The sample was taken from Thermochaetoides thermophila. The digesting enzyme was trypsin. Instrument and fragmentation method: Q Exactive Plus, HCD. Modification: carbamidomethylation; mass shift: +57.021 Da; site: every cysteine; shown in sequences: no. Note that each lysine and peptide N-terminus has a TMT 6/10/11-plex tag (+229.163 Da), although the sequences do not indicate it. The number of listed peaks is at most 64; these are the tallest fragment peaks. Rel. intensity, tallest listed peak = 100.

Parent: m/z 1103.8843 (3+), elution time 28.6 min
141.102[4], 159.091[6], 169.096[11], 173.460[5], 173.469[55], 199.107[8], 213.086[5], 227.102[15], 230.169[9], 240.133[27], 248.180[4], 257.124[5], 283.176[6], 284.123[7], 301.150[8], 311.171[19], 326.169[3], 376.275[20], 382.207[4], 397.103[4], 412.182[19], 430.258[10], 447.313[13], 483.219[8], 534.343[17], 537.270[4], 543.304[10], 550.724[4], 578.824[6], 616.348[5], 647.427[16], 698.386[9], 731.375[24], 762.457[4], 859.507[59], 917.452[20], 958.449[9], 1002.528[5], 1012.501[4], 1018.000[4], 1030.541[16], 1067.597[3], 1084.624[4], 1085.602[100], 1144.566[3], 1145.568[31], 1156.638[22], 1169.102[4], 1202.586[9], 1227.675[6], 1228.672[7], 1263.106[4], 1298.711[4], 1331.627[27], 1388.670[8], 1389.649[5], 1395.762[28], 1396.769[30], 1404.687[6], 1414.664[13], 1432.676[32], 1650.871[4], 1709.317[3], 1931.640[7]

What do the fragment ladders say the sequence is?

Precursor at m/z 1103.8843 and 3+, hence neutral mass 3308.631 Da.

y ions read from the C-terminal end; the starting point is water plus a proton (19.018):
y1 376.275: +357.257 = K(+229.16)
y2 447.313: +71.038 = A
y3 534.343: +87.030 = S
y4 647.427: +113.084 = L/I
y5 762.457: +115.030 = D
y6 859.507: +97.050 = P
y8 1085.602: +226.095 = a gap consistent with E + P
y9 1156.638: +71.036 = A
y10 1227.675: +71.037 = A
y11 1298.711: +71.036 = A
y12 1395.762: +97.051 = P
Step from the last y ion to MH+: 1913.88 = residues left unassigned

b series (read from the N-terminus; start 1.007, a proton):
b ion 616.348: +615.341 = residues left unassigned
b ion 731.375: +115.027 = D
b ion 917.452: +186.077 = W
b ion 1030.541: +113.089 = L/I
b ion 1145.568: +115.027 = D
b ion 1202.586: +57.018 = G
b ion 1331.627: +129.041 = E
b ion 1432.676: +101.049 = T

b 1432.676 plus y 1395.762 differs from the neutral mass plus two protons by 482.21 = residues left unassigned

So far the sequence reads <615.341>DWLDGET<482.21>PAAA<226.095>PDLSAK, with masses in place of the unread parts. Leu and Ile weigh the same, so both are written L.

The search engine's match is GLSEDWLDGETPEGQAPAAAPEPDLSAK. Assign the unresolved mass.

Gap 615.341 -> (+229.16)-GLSE (615.343)
Gap 482.21 -> PEGQA (482.213)
Gap 226.095 -> PE (226.095)
Total: 3308.645 Da calculated, 3308.631 Da from the precursor.

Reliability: 99%
Identified fragments: {"141.102": "int(AP-CO)", "159.091": "imm(W)", "169.096": "int(AP)", "199.107": "int(TP)", "213.086": "int(PD)", "227.102": "int(PE)", "230.169": "whole tag", "240.133": "int(APA)", "257.124": "int(GQA)", "284.123": "int(PEG)", "311.171": "int(APAA)", "326.169": "int(PDL)", "376.275": "y1", "412.182": "int(PEGQ)", "430.258": "y6(2+)", "447.313": "y2", "483.219": "int(PEGQA)", "534.343": "y3", "543.304": "y8(2+)", "578.824": "y9(2+)", "616.348": "b4", "647.427": "y4", "698.386": "y12(2+)", "731.375": "b5", "762.457": "y5", "859.507": "y6", "917.452": "b6", "1030.541": "b7", "1067.597": "y8-H2O", "1085.602": "y8", "1145.568": "b8", "1156.638": "y9", "1202.586": "b9", "1227.675": "y10", "1228.672": "y10+i", "1298.711": "y11", "1331.627": "b10", "1395.762": "y12", "1396.769": "y12+i", "1404.687": "a11", "1414.664": "b11-H2O", "1432.676": "b11"}